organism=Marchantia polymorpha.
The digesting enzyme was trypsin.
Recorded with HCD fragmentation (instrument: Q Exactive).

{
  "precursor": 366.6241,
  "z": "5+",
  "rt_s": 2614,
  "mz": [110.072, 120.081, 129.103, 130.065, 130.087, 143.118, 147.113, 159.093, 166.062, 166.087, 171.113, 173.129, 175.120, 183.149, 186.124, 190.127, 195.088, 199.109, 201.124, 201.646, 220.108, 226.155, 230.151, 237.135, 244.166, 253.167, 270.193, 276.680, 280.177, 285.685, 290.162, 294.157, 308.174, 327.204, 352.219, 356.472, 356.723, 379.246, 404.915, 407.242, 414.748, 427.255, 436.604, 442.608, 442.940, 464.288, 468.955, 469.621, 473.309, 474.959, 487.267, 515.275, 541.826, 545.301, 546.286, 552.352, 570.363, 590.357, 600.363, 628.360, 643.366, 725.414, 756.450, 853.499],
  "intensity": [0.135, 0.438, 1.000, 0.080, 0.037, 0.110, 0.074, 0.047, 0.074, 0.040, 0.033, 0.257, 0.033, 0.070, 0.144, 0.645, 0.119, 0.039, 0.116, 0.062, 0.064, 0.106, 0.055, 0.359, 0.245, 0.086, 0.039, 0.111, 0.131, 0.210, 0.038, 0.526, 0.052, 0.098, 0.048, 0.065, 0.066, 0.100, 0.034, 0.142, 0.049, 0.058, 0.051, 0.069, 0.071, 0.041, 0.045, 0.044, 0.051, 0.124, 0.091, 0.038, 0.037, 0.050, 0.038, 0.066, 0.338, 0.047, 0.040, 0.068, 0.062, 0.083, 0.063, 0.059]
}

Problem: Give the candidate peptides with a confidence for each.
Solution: VHGLPIRPGFGKPTKPK
Probability: 99%

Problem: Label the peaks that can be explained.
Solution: 147.113 (y1); 244.166 (y2); 473.309 (y4); 570.363 (y5); 285.685 (y5²⁺); 404.915 (y11³⁺); 442.608 (y12³⁺); 474.959 (y13³⁺); 237.135 (b2); 294.157 (b3); 407.242 (b4); 129.103 (y1-H2O); 130.087 (y1-NH3); 226.155 (y2-H2O); 552.352 (y5-H2O); 276.680 (y5-H2O²⁺); 756.450 (b7-NH3); 853.499 (b8-NH3); 427.255 (b8-NH3²⁺); 379.246 (a4); 143.118 (internal GL-CO); 171.113 (internal GL); 186.124 (internal GK); 195.088 (internal HG); 199.109 (internal PT); 230.151 (internal TK); 270.193 (internal IR); 308.174 (internal HGL); 327.204 (internal KPT); 487.267 (internal PGFGK); 110.072 (imm(H)); 120.081 (imm(F)); 442.940 (y12³⁺ isotope)